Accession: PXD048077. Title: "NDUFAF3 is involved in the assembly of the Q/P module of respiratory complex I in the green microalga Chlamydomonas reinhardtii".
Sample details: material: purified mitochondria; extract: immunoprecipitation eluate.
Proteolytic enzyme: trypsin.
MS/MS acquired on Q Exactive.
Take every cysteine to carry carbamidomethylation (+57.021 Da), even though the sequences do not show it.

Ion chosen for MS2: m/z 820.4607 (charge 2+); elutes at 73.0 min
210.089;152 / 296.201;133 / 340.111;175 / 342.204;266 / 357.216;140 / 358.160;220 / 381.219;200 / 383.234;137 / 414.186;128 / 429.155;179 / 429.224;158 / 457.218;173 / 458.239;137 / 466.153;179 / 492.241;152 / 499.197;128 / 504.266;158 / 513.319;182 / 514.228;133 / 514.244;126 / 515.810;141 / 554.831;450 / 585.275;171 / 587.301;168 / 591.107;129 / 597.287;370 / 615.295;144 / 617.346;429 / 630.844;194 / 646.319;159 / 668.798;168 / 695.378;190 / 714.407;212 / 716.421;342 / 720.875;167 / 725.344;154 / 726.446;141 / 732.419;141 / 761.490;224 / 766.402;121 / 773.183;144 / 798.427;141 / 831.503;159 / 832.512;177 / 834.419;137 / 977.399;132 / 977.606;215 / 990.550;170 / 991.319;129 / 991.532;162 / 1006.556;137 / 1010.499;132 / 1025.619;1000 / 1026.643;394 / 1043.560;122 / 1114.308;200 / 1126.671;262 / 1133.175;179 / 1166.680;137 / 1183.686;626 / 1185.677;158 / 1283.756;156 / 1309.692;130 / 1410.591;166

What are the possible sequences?
DIEVGTPVLVLVEEK - near certain, 99%

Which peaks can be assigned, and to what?
y4+ at 504.27, y5+ at 617.35, y6+ at 716.42, y9+ at 1025.62, y9++ at 513.32, y10+ at 1126.67, y11+ at 1183.69, b3+ at 358.16, b5+ at 514.24, b6+ at 615.30, y10-H2O++ at 554.83, y11-NH3+ at 1166.68, b6-H2O+ at 597.29, a6+ at 587.30, int(IEV) at 342.20

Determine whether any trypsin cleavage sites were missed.
No missed cleavages.

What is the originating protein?
Acetyltransferase component of pyruvate dehydrogenase complex (CHLRE_09g386735v5, A0A2K3DCF4), residues 246 to 260.

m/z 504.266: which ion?
m/z 504.266 is y4+: the last 4 residues (VEEK), charge 1+.

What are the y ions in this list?
y4, y5, y6, y9, y10 and y11.